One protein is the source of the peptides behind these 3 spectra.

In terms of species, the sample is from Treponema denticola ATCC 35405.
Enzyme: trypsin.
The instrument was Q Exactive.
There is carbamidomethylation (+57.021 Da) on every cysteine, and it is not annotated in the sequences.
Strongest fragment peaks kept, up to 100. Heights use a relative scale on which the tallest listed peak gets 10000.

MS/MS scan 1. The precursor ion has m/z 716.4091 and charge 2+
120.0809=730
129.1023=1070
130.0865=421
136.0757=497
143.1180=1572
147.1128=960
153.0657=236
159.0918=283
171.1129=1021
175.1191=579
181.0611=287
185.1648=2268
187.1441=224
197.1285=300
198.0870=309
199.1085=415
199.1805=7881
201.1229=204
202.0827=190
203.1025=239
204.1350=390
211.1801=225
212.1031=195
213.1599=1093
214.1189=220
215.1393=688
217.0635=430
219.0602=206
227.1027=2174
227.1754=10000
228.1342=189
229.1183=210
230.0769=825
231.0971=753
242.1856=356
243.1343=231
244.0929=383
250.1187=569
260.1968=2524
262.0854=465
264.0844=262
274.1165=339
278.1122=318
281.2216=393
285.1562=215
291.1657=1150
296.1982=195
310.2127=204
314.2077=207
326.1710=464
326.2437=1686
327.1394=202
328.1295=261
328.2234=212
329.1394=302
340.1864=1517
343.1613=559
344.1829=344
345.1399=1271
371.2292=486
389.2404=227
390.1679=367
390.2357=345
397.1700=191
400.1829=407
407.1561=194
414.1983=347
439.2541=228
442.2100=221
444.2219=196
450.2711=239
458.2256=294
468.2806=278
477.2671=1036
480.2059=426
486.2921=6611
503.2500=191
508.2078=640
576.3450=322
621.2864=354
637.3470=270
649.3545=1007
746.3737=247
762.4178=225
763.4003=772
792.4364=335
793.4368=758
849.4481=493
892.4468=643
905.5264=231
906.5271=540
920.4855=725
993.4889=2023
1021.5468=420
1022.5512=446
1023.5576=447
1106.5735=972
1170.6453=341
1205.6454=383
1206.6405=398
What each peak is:
129.1023 y1-H2O
130.0865 y1-NH3
136.0757 Imm-Y
147.1128 y1
185.1648 int. LV-CO
187.1441 int. IT-CO
197.1285 int. IT-H2O
199.1085 int. PE-CO
199.1805 a2
203.1025 int. TE-CO
213.1599 int. LV
215.1393 int. IT
227.1027 int. PE
227.1754 b2
231.0971 int. TE
242.1856 y2-H2O
243.1343 int. EL
244.0929 int. EN
250.1187 int. NY-CO
260.1968 y2
278.1122 int. NY
296.1982 int. VIT-H2O
314.2077 int. VIT
326.1710 int. ITE-H2O
326.2437 b3
340.1864 int. PEL
344.1829 int. ITE
345.1399 int. TEN
371.2292 y3-H2O
389.2404 y3
390.1679 int. YPE
407.1561 int. ENY
458.2256 int. ITEN
468.2806 y4-H2O
486.2921 y4
503.2500 int. YPEL
508.2078 int. TENY
649.3545 y5
746.3737 y6-NH3
763.4003 y6
892.4468 y7
993.4889 y8
1106.5735 y9
1205.6454 y10
1206.6405 y10 isotope
Candidate sequences:
  LLVITENYPELK (very high)

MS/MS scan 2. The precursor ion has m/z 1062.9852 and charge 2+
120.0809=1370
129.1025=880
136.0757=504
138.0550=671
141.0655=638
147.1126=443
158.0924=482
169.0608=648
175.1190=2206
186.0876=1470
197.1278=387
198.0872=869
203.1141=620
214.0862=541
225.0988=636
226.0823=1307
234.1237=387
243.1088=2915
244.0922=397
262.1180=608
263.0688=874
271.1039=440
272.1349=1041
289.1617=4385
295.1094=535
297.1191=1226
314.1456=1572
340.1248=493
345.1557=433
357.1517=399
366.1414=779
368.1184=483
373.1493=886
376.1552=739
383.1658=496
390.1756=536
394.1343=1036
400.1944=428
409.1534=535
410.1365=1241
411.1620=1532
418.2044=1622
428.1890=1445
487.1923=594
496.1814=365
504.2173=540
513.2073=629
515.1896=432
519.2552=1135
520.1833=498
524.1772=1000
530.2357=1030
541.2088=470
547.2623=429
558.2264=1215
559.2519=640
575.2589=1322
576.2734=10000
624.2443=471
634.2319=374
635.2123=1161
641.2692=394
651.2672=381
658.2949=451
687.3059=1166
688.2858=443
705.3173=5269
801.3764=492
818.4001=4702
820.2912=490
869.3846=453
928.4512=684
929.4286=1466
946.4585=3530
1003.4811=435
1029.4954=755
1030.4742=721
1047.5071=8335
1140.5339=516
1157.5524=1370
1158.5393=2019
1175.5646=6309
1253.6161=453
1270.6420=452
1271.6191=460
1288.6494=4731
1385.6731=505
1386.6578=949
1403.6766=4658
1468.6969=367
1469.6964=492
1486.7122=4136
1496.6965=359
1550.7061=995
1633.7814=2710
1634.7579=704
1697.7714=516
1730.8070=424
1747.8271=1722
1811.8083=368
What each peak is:
120.0809 Imm-F
158.0924 a2
169.0608 b2-NH3
175.1190 y1
186.0876 b2
226.0823 int. EN-H2O
234.1237 int. NF-CO
243.1088 int. NQ
244.0922 int. EN
262.1180 int. NF
263.0688 int. M[Oxidation]D
272.1349 y2-NH3
289.1617 y2
295.1094 int. FM[Oxidation]
297.1191 b3-NH3
314.1456 b3
357.1517 int. NQN
376.1552 int. M[Oxidation]DL
390.1756 int. QNF
400.1944 y3-H2O
409.1534 int. NFM[Oxidation]
410.1365 int. FM[Oxidation]D
411.1620 b4-NH3
418.2044 y3
428.1890 b4
504.2173 int. NQNF
519.2552 y4
524.1772 int. NFM[Oxidation]D
547.2623 a5
558.2264 b5-NH3
559.2519 y5-NH3
575.2589 b5
576.2734 y5
658.2949 b6-CH4SO
687.3059 y6-H2O
688.2858 y6-NH3
705.3173 y6
801.3764 y7-NH3
818.4001 y7
820.2912 b7-NH3
928.4512 y8-H2O
929.4286 y8-NH3
946.4585 y8
1029.4954 y9-H2O
1030.4742 y9-NH3
1047.5071 y9
1157.5524 y10-H2O
1158.5393 y10-NH3
1175.5646 y10
1270.6420 y11-H2O
1271.6191 y11-NH3
1288.6494 y11
1385.6731 y12-H2O
1386.6578 y12-NH3
1403.6766 y12
1486.7122 y13-CH4SO
1550.7061 y13
1633.7814 y14-CH4SO
1697.7714 y14
1747.8271 y15-CH4SO
1811.8083 y15
Candidate sequences:
  ANQNFM[Oxidation]DLQTQLEGTENR (very high)

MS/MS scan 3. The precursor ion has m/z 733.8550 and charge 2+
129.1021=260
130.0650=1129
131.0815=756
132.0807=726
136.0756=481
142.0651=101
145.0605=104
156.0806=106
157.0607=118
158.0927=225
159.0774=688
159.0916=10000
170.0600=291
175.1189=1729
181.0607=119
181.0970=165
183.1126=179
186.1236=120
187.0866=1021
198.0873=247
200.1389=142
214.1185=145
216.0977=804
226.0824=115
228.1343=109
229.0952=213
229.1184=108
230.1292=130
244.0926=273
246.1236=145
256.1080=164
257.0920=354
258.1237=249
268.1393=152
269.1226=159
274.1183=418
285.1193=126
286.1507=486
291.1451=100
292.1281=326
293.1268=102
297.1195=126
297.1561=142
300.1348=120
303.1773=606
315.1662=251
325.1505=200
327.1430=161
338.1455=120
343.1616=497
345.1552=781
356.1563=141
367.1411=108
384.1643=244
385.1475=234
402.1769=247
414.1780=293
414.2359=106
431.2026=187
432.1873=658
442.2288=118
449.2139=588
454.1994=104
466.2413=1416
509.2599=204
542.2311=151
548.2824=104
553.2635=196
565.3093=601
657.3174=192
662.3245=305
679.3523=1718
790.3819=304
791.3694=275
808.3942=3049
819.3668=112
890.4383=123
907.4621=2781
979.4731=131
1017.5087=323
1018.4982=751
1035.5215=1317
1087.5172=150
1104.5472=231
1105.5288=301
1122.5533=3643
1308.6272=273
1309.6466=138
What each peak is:
131.0815 a2
136.0756 Imm-Y
158.0927 y1-NH3
159.0774 b2
159.0916 Imm-W
175.1189 y1
186.1236 int. NV-CO
198.0873 int. SQ-H2O
200.1389 int. QV-CO
214.1185 int. NV
216.0977 int. SQ
226.0824 int. EN-H2O
228.1343 int. QV
229.1184 int. VE
230.1292 int. AW-CO
244.0926 int. EN
246.1236 int. WS-CO
256.1080 int. WS-H2O
258.1237 int. AW
274.1183 int. WS
286.1507 y2-NH3
292.1281 int. YQ
297.1561 int. SQV-H2O
303.1773 y2
315.1662 int. SQV
325.1505 int. VEN-H2O
327.1430 b3-H2O
343.1616 int. VEN
345.1552 b3
384.1643 int. WSQ-H2O
402.1769 int. WSQ
414.1780 b4-H2O
432.1873 b4
442.2288 int. VENV
449.2139 y3-NH3
466.2413 y3
509.2599 y8-H2O²⁺
542.2311 b5-H2O
548.2824 y4-NH3
553.2635 y9-NH3²⁺
565.3093 y4
662.3245 y5-NH3
679.3523 y5
790.3819 y6-H2O
791.3694 y6-NH3
808.3942 y6
890.4383 y7-NH3
907.4621 y7
1017.5087 y8-H2O
1018.4982 y8-NH3
1035.5215 y8
1104.5472 y9-H2O
1105.5288 y9-NH3
1122.5533 y9
1308.6272 y10
Candidate sequences:
  SAWSQVENVYQR (very high)

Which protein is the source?
LemA family protein (TDE_0955, Q73P44).

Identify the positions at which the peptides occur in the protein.
SAWSQVENVYQR (42-53), LLVITENYPELK (120-131), ANQNFMDLQTQLEGTENR (132-149).

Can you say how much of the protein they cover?
They account for 42 of the protein's 202 residues (21%).